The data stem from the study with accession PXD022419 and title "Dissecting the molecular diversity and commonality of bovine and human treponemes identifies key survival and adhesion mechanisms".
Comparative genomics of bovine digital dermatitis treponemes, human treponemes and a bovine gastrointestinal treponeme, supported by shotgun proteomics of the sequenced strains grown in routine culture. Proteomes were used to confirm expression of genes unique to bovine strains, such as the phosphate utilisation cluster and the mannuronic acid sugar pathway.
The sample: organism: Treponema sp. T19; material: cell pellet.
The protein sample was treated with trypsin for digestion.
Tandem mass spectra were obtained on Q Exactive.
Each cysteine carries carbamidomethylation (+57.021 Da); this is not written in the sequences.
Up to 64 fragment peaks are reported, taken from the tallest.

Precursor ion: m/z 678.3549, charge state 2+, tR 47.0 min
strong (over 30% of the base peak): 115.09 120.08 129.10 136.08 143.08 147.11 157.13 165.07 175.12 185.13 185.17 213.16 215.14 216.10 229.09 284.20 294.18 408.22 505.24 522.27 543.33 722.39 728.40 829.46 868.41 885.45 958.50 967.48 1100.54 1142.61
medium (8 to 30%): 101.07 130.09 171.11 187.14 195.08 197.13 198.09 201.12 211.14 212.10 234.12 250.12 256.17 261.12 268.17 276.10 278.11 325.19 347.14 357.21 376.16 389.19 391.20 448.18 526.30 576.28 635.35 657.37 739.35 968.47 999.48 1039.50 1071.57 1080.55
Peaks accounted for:
- y1, 147.11
- y2, 294.18
- y3, 408.22
- y4, 522.27
- y5, 635.35
- y6, 722.39
- y7, 885.45
- y8, 999.48
- y9, 1100.54
- b2, 143.08
- b3, 256.17
- b4, 357.21
- y1-H2O, 129.10
- y1-NH3, 130.09
- y3-NH3, 391.20
- y4-NH3, 505.24
- a2, 115.09
- internal-NNF, 376.16
- F immonium, 120.08
- Y immonium, 136.08
Suggested sequence: AAITNYSINNFK
Match confidence: 99%
Alternatives: none in contention
Modifications: none; Calculated monoisotopic mass: 1354.6881 Da; Precursor error: +5.3 ppm; Protein match: Transcription elongation factor GreA (greA, A0AA87NKW6); Residues: 21-32
Further peaks fit a co-eluting peptide: VLALETANPSAIR (2+, m/z 677.89): y1 175.12, b2 213.16, b3 284.20, y6 657.37, y7 728.40, y8 829.46, y9 958.50, y11 1142.61